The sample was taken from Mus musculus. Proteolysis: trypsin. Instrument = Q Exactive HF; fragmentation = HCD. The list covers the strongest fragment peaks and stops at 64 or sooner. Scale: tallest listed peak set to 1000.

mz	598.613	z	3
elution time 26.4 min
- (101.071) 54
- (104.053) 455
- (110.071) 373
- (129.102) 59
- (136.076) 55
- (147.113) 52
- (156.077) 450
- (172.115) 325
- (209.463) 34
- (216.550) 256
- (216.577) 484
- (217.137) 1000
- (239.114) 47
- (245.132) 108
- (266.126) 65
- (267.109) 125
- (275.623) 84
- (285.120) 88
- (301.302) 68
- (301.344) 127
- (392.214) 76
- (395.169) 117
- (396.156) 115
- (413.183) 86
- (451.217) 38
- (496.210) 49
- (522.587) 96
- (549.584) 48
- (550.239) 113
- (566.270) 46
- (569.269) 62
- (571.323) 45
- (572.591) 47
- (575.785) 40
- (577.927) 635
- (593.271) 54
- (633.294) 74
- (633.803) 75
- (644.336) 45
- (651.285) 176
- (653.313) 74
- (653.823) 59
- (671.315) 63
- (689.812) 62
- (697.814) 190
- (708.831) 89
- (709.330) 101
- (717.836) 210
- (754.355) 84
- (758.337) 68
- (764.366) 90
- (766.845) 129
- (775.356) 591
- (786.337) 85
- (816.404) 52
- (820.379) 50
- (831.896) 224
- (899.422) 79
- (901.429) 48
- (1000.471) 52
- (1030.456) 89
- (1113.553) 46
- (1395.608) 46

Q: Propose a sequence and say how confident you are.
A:
  MIDERQQELTHQEH (prob. 99%)

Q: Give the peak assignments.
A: 101.071 = imm Q, 104.053 = imm M, 110.071 = imm H, 156.077 = y1, 217.137 = a2, 239.114 = internal TH, 245.132 = b2, 266.126 = internal HQ, 267.109 = y2-H2O, 275.623 = y4(2+), 285.120 = y2, 395.169 = y3-H2O, 396.156 = y3-NH3, 413.183 = y3, 451.217 = b7(2+), 550.239 = y4, 566.270 = y9-H2O(2+), 651.285 = y5, 653.313 = y10(2+), 708.831 = y11-H2O(2+), 709.330 = y11-NH3(2+), 717.836 = y11(2+), 764.366 = y6, 766.845 = y12-NH3(2+), 775.356 = y12(2+), 831.896 = y13(2+), 901.429 = b7, 1030.456 = b8

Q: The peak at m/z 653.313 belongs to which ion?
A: The annotation at m/z 653.313 is y10(2+), which stands for the last 10 residues (RQQELTHQEH), charge 2+.

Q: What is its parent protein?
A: Vinculin (Vcl, Q64727), residues 174 to 187.

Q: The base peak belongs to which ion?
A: The peak at m/z 217.137 is assigned to a2, which represents the first 2 residues (MI), charge 1+, minus CO.